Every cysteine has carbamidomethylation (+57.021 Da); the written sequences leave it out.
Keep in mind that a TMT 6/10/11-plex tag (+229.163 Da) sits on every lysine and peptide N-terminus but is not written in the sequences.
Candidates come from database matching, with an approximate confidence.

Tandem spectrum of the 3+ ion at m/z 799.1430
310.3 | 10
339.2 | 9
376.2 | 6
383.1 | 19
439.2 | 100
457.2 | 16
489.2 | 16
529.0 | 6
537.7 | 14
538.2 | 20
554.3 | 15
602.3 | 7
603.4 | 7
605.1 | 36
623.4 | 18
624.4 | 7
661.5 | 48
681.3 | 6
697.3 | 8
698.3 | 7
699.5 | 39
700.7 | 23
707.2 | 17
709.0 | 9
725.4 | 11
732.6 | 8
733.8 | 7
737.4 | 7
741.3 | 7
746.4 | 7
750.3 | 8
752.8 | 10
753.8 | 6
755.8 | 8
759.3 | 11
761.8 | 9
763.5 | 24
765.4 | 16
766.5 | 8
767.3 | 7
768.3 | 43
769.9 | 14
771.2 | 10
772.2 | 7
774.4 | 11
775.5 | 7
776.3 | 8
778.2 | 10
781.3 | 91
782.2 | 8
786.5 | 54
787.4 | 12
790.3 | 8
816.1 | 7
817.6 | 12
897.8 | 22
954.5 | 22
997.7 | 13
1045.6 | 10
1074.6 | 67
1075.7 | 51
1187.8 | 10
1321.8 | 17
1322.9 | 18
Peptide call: SVVALSPPDLLPVLYLSLNR - 0.90
Modified residues: only the fixed ones; Formula: C109[13C]4H188N25[15N]O30; Monoisotopic mass: 2394.4089 Da; Error: -0.7 ppm; Explained intensity: 40%; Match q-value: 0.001; Protein: DNA ligase 1 (Lig1, P37913); Residues: 316-335
Labelled peaks:
y4	489.2
y5	602.3
b10++	605.1
b11++	661.5
b5	699.5
b13++	759.3
y6	765.4
y6 isotope	766.5
b6	786.5
b6 isotope	787.4
b14++	816.1
b15++	897.8
b16++	954.5
b17++	997.7
y9	1074.6
y9 isotope	1075.7
y10	1187.8
b11	1321.8

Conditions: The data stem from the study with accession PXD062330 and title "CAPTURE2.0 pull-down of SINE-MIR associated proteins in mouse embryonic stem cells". Sample origin: Mus musculus. Conditions of this sample: strain: embryonic stem cells; material: cells; extract: CAPTURE2.0 biotin pull-down (biotinylated dCas9 with MIR-targeting sgRNAs). Enzyme used for proteolysis: trypsin. The instrument was Orbitrap Eclipse, and the fragmentation method was CID. Expect fragment mass errors of up to 0.5 m/z.